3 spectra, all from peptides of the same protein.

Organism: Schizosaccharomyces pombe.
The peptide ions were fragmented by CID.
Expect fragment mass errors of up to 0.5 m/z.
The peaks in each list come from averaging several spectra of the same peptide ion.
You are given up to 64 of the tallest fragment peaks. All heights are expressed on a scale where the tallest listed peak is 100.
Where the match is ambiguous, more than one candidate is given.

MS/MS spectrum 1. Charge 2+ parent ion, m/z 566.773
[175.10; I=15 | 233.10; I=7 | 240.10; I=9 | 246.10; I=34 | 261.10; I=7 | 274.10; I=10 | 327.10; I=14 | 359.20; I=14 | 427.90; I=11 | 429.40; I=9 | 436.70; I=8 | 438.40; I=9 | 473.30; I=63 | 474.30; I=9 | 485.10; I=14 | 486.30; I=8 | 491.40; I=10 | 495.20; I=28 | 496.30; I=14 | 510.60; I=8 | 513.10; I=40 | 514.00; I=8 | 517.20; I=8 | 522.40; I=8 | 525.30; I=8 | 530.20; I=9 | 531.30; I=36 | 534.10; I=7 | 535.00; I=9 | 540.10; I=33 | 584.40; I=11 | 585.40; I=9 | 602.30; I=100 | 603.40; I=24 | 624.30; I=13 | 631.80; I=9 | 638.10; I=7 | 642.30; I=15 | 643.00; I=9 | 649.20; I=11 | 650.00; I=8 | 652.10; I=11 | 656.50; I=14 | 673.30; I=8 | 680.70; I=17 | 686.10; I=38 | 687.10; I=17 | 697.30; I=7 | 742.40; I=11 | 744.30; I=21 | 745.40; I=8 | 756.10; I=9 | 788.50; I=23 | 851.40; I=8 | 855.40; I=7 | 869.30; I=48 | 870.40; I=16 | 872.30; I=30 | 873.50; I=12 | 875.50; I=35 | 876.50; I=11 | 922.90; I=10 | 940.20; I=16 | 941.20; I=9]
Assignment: EQSWENLAR
Probability: 0.99
Peak assignments:
[175.10; I=15 = y1 | 233.10; I=7 = none | 240.10; I=9 = b2-H2O | 246.10; I=34 = y2 | 261.10; I=7 = none | 274.10; I=10 = none | 327.10; I=14 = b3-H2O | 359.20; I=14 = y3 | 427.90; I=11 = none | 429.40; I=9 = none | 436.70; I=8 = none | 438.40; I=9 = y7^2+ | 473.30; I=63 = y4 | 474.30; I=9 = y4 iso1 | 485.10; I=14 = none | 486.30; I=8 = none | 491.40; I=10 = none | 495.20; I=28 = none | 496.30; I=14 = none | 510.60; I=8 = none | 513.10; I=40 = none | 514.00; I=8 = none | 517.20; I=8 = none | 522.40; I=8 = none | 525.30; I=8 = none | 530.20; I=9 = none | 531.30; I=36 = b4 | 534.10; I=7 = none | 535.00; I=9 = none | 540.10; I=33 = none | 584.40; I=11 = none | 585.40; I=9 = none | 602.30; I=100 = y5 | 603.40; I=24 = y5 iso1 | 624.30; I=13 = none | 631.80; I=9 = none | 638.10; I=7 = none | 642.30; I=15 = b5-H2O | 643.00; I=9 = none | 649.20; I=11 = none | 650.00; I=8 = none | 652.10; I=11 = none | 656.50; I=14 = none | 673.30; I=8 = none | 680.70; I=17 = none | 686.10; I=38 = none | 687.10; I=17 = none | 697.30; I=7 = none | 742.40; I=11 = none | 744.30; I=21 = none | 745.40; I=8 = none | 756.10; I=9 = none | 788.50; I=23 = y6 | 851.40; I=8 = none | 855.40; I=7 = none | 869.30; I=48 = b7-H2O | 870.40; I=16 = none | 872.30; I=30 = none | 873.50; I=12 = none | 875.50; I=35 = y7 | 876.50; I=11 = y7 iso1 | 922.90; I=10 = none | 940.20; I=16 = none | 941.20; I=9 = none]

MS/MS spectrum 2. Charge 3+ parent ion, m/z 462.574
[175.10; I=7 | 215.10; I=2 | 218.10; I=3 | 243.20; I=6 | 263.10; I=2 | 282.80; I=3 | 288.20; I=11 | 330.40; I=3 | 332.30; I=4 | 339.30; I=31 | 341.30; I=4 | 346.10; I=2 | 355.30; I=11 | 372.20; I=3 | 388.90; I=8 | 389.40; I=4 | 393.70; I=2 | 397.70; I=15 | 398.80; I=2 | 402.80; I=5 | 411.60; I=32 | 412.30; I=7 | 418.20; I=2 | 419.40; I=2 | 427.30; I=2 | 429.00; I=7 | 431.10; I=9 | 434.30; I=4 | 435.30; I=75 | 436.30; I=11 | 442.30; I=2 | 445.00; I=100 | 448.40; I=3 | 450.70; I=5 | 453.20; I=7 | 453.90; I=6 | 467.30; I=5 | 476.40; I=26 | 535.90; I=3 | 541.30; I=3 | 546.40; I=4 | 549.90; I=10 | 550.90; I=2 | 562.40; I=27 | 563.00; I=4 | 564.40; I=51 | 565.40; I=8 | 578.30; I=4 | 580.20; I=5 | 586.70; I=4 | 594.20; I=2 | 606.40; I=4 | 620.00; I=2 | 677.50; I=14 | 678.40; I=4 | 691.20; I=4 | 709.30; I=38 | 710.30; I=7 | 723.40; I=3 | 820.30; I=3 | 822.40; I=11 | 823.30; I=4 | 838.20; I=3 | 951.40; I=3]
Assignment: DVHDLELEFLR
Probability: 0.99
Peak assignments:
[175.10; I=7 = y1 | 215.10; I=2 = b2 | 218.10; I=3 = none | 243.20; I=6 = none | 263.10; I=2 = none | 282.80; I=3 = none | 288.20; I=11 = y2 | 330.40; I=3 = none | 332.30; I=4 = none | 339.30; I=31 = y5^2+ | 341.30; I=4 = none | 346.10; I=2 = none | 355.30; I=11 = b6^2+ | 372.20; I=3 = none | 388.90; I=8 = none | 389.40; I=4 = none | 393.70; I=2 = none | 397.70; I=15 = none | 398.80; I=2 = none | 402.80; I=5 = none | 411.60; I=32 = b7^2+ | 412.30; I=7 = none | 418.20; I=2 = none | 419.40; I=2 = none | 427.30; I=2 = none | 429.00; I=7 = none | 431.10; I=9 = none | 434.30; I=4 = none | 435.30; I=75 = y3 | 436.30; I=11 = y3 iso1 | 442.30; I=2 = none | 445.00; I=100 = none | 448.40; I=3 = none | 450.70; I=5 = none | 453.20; I=7 = none | 453.90; I=6 = none | 467.30; I=5 = none | 476.40; I=26 = b8^2+ | 535.90; I=3 = none | 541.30; I=3 = none | 546.40; I=4 = none | 549.90; I=10 = b9^2+ | 550.90; I=2 = none | 562.40; I=27 = none | 563.00; I=4 = none | 564.40; I=51 = y4 | 565.40; I=8 = y4 iso1 | 578.30; I=4 = none | 580.20; I=5 = b5 | 586.70; I=4 = none | 594.20; I=2 = none | 606.40; I=4 = b10^2+ | 620.00; I=2 = none | 677.50; I=14 = y5 | 678.40; I=4 = y5 iso1 | 691.20; I=4 = none | 709.30; I=38 = b6 | 710.30; I=7 = b6 iso1 | 723.40; I=3 = none | 820.30; I=3 = none | 822.40; I=11 = b7 | 823.30; I=4 = b7 iso1 | 838.20; I=3 = none | 951.40; I=3 = b8]

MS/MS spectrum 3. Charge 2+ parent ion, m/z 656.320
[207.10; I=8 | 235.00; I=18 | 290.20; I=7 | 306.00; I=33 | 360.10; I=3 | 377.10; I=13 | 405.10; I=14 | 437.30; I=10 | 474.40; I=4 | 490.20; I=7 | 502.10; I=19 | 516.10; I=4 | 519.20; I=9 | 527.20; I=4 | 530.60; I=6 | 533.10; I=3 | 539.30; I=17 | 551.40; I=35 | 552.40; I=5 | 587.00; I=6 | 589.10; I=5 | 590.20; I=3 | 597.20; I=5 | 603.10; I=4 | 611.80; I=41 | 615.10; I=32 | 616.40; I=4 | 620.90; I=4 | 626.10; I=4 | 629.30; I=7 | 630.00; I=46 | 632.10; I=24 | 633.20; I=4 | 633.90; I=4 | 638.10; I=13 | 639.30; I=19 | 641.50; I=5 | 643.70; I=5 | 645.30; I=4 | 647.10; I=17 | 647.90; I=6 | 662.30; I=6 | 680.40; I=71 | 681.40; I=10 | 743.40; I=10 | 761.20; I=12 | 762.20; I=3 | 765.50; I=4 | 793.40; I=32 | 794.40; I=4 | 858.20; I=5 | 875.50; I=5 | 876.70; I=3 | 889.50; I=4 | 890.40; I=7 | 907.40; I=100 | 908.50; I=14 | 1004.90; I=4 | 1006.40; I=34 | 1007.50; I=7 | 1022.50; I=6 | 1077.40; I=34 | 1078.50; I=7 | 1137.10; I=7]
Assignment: AYAVNLENFDR
Probability: 0.99
Peak assignments:
[207.10; I=8 = a2 | 235.00; I=18 = b2 | 290.20; I=7 = y2 | 306.00; I=33 = b3 | 360.10; I=3 = none | 377.10; I=13 = a4 | 405.10; I=14 = b4 | 437.30; I=10 = y3 | 474.40; I=4 = none | 490.20; I=7 = none | 502.10; I=19 = b5-NH3 | 516.10; I=4 = none | 519.20; I=9 = b5 | 527.20; I=4 = none | 530.60; I=6 = none | 533.10; I=3 = y4-H2O | 539.30; I=17 = y9^2+ | 551.40; I=35 = y4 | 552.40; I=5 = y4 iso1 | 587.00; I=6 = none | 589.10; I=5 = none | 590.20; I=3 = none | 597.20; I=5 = none | 603.10; I=4 = none | 611.80; I=41 = none | 615.10; I=32 = none | 616.40; I=4 = none | 620.90; I=4 = y10^2+ | 626.10; I=4 = none | 629.30; I=7 = none | 630.00; I=46 = none | 632.10; I=24 = b6 | 633.20; I=4 = b6 iso1 | 633.90; I=4 = none | 638.10; I=13 = none | 639.30; I=19 = none | 641.50; I=5 = none | 643.70; I=5 = none | 645.30; I=4 = none | 647.10; I=17 = precursor-H2O^2+ | 647.90; I=6 = none | 662.30; I=6 = y5-H2O | 680.40; I=71 = y5 | 681.40; I=10 = y5 iso1 | 743.40; I=10 = b7-H2O | 761.20; I=12 = b7 | 762.20; I=3 = b7 iso1 | 765.50; I=4 = none | 793.40; I=32 = y6 | 794.40; I=4 = y6 iso1 | 858.20; I=5 = b8-NH3 | 875.50; I=5 = b8 | 876.70; I=3 = none | 889.50; I=4 = none | 890.40; I=7 = y7-NH3 | 907.40; I=100 = y7 | 908.50; I=14 = y7 iso1 | 1004.90; I=4 = none | 1006.40; I=34 = y8 | 1007.50; I=7 = y8 iso1 | 1022.50; I=6 = b9 | 1077.40; I=34 = y9 | 1078.50; I=7 = y9 iso1 | 1137.10; I=7 = none]

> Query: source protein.
Diphthine methyl ester synthase (dph5, O74898).

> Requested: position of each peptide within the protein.
EQSWENLAR (169-177), DVHDLELEFLR (254-264), AYAVNLENFDR (265-275).

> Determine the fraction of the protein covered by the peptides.
Covered residues: 31/283 (11%).